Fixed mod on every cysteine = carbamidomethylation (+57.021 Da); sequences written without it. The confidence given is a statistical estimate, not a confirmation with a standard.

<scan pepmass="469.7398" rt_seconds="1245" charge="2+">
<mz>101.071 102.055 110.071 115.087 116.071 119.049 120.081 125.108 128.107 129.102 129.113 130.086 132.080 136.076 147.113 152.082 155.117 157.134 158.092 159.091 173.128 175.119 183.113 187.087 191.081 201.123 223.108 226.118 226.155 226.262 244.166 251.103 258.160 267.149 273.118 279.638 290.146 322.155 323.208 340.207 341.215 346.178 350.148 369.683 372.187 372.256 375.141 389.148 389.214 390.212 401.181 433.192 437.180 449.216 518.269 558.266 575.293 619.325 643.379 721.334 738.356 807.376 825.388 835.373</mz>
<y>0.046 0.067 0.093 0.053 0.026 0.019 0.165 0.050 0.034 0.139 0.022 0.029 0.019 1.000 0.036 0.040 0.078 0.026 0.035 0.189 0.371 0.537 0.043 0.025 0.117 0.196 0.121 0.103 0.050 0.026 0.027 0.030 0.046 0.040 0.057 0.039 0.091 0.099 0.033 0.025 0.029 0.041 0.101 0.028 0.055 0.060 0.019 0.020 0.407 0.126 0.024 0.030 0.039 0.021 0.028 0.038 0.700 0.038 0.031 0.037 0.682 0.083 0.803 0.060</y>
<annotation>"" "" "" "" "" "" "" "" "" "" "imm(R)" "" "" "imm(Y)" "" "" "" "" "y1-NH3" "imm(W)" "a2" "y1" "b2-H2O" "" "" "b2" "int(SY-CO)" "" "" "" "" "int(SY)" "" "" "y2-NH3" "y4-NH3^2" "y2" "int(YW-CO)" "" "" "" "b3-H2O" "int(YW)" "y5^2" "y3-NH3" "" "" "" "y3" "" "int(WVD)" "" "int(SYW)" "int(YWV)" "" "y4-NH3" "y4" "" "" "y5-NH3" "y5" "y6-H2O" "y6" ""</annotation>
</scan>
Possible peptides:
1. LSYWVDR [99%]
Modified residues: none
Precursor mass error: -0.8 ppm
Intensity explained: 76%
Bonds covered: 6 of 6
Taxon: Homo sapiens

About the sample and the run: The enzyme used for digestion was trypsin. The measurements were made on Orbitrap Exploris 480.